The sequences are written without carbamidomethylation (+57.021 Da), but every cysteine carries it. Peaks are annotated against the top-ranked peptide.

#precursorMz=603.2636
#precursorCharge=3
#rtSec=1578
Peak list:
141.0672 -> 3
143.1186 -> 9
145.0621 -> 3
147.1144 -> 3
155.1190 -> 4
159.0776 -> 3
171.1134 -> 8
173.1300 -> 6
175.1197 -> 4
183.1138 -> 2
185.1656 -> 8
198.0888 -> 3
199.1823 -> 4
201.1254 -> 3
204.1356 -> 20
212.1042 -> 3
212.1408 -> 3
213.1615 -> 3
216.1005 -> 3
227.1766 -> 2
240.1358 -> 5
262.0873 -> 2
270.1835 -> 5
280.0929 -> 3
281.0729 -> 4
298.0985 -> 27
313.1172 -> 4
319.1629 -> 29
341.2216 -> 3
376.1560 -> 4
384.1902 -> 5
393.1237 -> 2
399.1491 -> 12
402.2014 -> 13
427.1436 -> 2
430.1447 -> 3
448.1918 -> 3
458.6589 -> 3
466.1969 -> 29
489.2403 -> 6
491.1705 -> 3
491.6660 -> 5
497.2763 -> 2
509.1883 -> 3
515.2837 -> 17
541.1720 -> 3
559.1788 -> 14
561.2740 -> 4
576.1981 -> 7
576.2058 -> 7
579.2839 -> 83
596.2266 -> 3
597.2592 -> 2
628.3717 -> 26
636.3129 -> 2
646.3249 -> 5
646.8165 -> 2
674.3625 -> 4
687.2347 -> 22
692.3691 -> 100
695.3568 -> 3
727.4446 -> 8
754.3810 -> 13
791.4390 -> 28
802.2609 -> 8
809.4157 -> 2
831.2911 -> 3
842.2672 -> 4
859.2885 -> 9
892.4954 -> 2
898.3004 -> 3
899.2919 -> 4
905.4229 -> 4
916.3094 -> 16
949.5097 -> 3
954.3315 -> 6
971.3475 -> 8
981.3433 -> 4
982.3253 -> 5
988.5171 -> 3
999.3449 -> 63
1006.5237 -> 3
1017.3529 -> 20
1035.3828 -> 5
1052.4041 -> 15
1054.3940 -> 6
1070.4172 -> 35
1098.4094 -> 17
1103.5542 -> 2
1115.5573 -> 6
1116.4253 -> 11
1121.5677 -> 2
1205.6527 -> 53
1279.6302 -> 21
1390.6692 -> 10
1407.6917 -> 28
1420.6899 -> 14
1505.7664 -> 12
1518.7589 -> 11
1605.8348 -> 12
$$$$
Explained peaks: y1 147.1144; y2 204.1356; y3 319.1629; y4 466.1969; y5 579.2839; y6 692.3691; y7 791.4390; y8 892.4954; y9 949.5097; y10 1006.5237; y11 1121.5677; b2 298.0985; b3 399.1491; b4 559.1788; b4^2+ 280.0929; b5 687.2347; b6 802.2609; b7 859.2885; b7^2+ 430.1447; b8 916.3094; b8^2+ 458.6589; b9 1017.3529; b9^2+ 509.1883; b10 1116.4253; y4-CH4SO 402.2014; y4-H2O 448.1918; y5-CH4SO 515.2837; y6-CH4SO 628.3717; y6-H2O 674.3625; y7-CH4SO 727.4446; y10-H2O 988.5171; y11-H2O 1103.5542; b4-H2O 541.1720; b6-NH3^2+ 393.1237; b7-NH3 842.2672; b8-H2O 898.3004; b8-NH3 899.2919; b9-H2O 999.3449; b10-H2O 1098.4094; a7 831.2911; prec-H2O^3+ 597.2592; int GT-H2O 141.0672; int GT 159.0776; int TV-CO 173.1300; int TV-H2O 183.1138; int VI-CO 185.1656; int GGT-H2O 198.0888; int IL-CO 199.1823; int TV 201.1254; int VI 213.1615; int GGT 216.1005; int IL 227.1766; int TC 262.0873; int LM[Oxidation]D 376.1560; int ILM[Oxidation]D 489.2403
Peptide call: CHTCQN[Deamidated]GGTVILM[Oxidation]DGK
Reliability: 0.98
Competing matches: n/a
PTMs: deamidation on N6 and oxidation on M13
Chemical formula: C71H118N22O27S3
Share of listed intensity explained: 65%
Backbone bonds with an ion: 14 of 15
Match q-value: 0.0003
Source protein: Complement component C9 (C9, P02748)
Location: 510-525
Taxon: Homo sapiens
Residues the ladder does not order: C1-H2

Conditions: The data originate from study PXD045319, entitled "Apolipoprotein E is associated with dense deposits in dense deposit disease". organism=Homo sapiens. Recorded for this sample: material: laser-microdissected glomeruli (FFPE kidney biopsy); clinical group: dense deposit disease. The protease used was trypsin.